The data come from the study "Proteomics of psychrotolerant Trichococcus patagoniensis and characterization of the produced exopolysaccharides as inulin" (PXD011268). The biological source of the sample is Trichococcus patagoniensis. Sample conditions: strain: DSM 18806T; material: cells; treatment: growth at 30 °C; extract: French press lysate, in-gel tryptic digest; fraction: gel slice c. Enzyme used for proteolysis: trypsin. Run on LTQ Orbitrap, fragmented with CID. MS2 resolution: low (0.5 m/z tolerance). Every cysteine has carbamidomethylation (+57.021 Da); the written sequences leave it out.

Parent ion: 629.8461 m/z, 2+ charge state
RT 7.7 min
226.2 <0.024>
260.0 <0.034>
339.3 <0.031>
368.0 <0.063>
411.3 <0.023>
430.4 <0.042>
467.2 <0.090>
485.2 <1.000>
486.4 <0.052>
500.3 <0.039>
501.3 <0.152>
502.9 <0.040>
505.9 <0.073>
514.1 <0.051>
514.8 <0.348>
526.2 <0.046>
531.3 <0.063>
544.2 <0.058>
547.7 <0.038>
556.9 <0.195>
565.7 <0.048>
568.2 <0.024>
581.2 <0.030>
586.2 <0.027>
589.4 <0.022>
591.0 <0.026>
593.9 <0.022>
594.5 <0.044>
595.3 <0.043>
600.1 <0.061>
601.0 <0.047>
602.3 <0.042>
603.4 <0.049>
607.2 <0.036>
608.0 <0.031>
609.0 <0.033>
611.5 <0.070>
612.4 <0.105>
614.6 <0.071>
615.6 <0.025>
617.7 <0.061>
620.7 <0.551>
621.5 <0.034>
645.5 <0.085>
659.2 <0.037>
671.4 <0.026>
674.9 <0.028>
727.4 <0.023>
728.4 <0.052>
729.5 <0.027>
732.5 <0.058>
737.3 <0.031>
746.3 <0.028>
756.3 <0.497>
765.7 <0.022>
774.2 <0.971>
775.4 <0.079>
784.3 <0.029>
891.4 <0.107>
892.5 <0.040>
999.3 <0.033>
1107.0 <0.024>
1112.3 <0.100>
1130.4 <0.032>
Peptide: TEHYKDPKLK
Estimated confidence: confident, 99%
Formula: C57H91N15O17; Precursor mass error: +4.7 ppm; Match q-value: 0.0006; Protein: Ribose-phosphate pyrophosphokinase (prs, A0A2T5IPA8); Protein's organism: Trichococcus patagoniensis; Order not shown by the fragments: T1-E2, P7-K8
Peak annotations:
y2: 260.0
b3: 368.0
y4-H2O: 467.2
y4: 485.2
y4 isotope: 486.4
y8(2+): 514.8
b4: 531.3
b9(2+): 556.9
y5: 600.1
prec-H2O(2+): 620.7
b5: 659.2
y6: 728.4
y6 isotope: 729.5
b6-H2O: 756.3
b6: 774.2
y7: 891.4
y7 isotope: 892.5
b8: 999.3
b9: 1112.3